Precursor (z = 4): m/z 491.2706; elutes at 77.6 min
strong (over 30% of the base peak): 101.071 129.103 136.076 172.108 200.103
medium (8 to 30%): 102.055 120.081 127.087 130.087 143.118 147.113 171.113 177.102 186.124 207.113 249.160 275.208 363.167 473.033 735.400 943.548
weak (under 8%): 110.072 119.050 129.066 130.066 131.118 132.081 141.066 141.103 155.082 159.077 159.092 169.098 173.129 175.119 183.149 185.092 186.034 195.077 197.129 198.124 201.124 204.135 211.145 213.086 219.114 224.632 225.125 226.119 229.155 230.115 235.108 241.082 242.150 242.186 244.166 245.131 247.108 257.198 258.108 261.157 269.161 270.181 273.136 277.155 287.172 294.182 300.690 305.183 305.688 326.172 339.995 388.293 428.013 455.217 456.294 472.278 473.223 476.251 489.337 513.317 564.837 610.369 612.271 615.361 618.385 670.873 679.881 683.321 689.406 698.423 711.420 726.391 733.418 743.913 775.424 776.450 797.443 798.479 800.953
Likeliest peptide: [Carbamidomethyl]-AAYLQETGKPLDETLKK, 0.85
Modified residues: carbamidomethylation on the N-terminus | Monoisotopic mass: 1961.0470 Da | Bonds covered: 13 of 16 | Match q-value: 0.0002 | Taxon: Homo sapiens | Order not shown by the fragments: G8-K9, P10-D12
Annotated peaks: 147.113: y1, 275.208: y2, 388.293: y3, 489.337: y4, 618.385: y5, 943.548: y8, 472.278: y8(2+), 564.837: y10(2+), 615.361: y11(2+), 679.881: y12(2+), 743.913: y13(2+), 129.066: b1, 200.103: b2, 363.167: b3, 476.251: b4, 129.103: y1-H2O, 130.087: y1-NH3, 257.198: y2-H2O, 300.690: y5-H2O(2+), 670.873: y12-H2O(2+), 735.400: y13-NH3(2+), 101.071: a1, 172.108: a2, 141.066: internal-TG-H2O, 159.077: internal-TG, 183.149: internal-PL-CO, 186.124: internal-GK, 207.113: internal-AY-CO, 211.145: internal-PL, 230.115: internal-QE-CO, 235.108: internal-AY, 242.150: internal-LQ, 242.186: internal-LK, 249.160: internal-YL-CO, 258.108: internal-QE, 269.161: internal-TGK-H2O, 277.155: internal-YL, 287.172: internal-TGK, 326.172: internal-PLD, 455.217: internal-PLDE, 102.055: imm E, 136.076: imm Y

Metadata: The biological source of the sample is Homo sapiens. The study evaluates tape stripping of the stratum corneum as a non-invasive way to profile the skin proteome in actinic keratosis. Tape strips from lesional and normal skin of five patients were analysed by label-free LC-MS/MS, each in two technical replicate injections. Conditions of this sample: material: skin stratum corneum (tape strip); clinical group: actinic keratosis lesion. Protein digestion was performed with trypsin. The instrument in this experiment was Q Exactive; ions were fragmented by HCD.